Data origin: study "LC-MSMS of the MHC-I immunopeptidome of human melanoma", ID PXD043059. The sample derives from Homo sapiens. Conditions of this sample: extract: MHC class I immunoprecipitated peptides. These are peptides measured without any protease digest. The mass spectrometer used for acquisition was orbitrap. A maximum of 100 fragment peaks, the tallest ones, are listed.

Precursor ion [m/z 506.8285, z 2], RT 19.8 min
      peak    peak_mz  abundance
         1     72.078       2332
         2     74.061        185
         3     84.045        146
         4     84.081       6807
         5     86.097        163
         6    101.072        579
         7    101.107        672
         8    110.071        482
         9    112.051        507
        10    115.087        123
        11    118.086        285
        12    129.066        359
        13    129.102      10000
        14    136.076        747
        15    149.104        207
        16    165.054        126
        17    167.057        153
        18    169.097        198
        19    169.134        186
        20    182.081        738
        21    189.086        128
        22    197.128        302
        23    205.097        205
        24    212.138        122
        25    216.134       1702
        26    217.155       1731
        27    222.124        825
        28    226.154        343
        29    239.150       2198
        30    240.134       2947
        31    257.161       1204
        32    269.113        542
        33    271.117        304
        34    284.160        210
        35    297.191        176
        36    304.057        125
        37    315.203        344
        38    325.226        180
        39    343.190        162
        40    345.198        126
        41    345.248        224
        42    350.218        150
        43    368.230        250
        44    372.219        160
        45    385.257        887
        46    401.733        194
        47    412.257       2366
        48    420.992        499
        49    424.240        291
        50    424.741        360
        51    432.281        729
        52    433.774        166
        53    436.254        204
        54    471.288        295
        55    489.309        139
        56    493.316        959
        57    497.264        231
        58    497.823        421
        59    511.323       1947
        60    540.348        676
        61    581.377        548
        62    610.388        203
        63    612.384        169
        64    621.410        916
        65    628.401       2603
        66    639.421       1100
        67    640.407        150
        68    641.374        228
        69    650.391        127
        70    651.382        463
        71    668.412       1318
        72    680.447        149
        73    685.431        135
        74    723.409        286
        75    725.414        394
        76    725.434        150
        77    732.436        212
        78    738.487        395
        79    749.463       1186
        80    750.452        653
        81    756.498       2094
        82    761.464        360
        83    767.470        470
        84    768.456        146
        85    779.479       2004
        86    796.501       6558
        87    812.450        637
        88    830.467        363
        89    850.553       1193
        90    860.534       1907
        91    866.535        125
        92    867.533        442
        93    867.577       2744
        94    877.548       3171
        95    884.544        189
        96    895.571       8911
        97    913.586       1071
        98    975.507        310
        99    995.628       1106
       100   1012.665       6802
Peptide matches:
* KQKPVSKVV (99%)
Formula: C46H85N13O12
Error: -1.6 ppm
Backbone bonds with an ion: 6 of 8
Source protein: Formin-1 (FMN1, Q68DA7)
Taxon: Homo sapiens
Observed mass: 1011.642 Da
Order not shown by the fragments: K1-Q2, P4-V5
Annotated peaks: y1 118.086, y2 217.155, y3 345.248, y4 432.281, y6 628.401, y7 756.498, b2 257.161, b3 385.257, b5 581.377, b6 668.412, b7 796.501, b8 895.571, y6-H2O 610.388, y7-H2O 738.487, y8-NH3 867.533, y8-H2O²⁺ 433.774, b2-H2O 239.150, b2-NH3 240.134, b3-NH3 368.230, b6-H2O 650.391, b6-NH3 651.382, b7-NH3 779.479, a1 101.107, a8 867.577, p-H2O²⁺ 497.823, PV-CO internal 169.134, PV internal 197.128, SK internal 216.134, KP internal 226.154, PVS internal 284.160, VSK-H2O internal 297.191, VSK internal 315.203, KPV internal 325.226, KPVS internal 412.257, PVSKV internal 511.323, imm Q-NH3 84.045, imm K-NH3 84.081, imm Q 101.072